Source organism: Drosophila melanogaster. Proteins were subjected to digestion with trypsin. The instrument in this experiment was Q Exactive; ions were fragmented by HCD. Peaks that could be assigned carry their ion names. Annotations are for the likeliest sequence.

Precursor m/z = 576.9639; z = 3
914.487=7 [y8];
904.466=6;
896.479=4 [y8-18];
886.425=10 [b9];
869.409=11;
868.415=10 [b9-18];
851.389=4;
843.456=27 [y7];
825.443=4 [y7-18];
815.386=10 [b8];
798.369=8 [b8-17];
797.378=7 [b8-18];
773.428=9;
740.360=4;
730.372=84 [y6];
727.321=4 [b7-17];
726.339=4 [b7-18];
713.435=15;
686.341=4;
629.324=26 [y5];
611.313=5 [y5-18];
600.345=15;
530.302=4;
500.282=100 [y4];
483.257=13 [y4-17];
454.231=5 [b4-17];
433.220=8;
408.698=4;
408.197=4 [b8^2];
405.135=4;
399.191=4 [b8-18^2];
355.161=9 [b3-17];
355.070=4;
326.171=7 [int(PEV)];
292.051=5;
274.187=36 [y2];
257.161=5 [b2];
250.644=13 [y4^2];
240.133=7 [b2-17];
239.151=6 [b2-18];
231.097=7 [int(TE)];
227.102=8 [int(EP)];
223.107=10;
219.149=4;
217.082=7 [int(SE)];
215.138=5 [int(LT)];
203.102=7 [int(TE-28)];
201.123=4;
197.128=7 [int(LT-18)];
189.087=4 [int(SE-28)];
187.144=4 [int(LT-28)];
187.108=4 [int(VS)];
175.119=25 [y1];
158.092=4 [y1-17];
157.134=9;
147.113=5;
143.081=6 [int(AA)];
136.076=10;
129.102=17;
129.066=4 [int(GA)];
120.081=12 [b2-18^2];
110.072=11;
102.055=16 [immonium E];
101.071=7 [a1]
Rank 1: QKDVSEGAALTEPEVR
Assignment confidence: 0.99
Mods: none | Explained intensity: 76%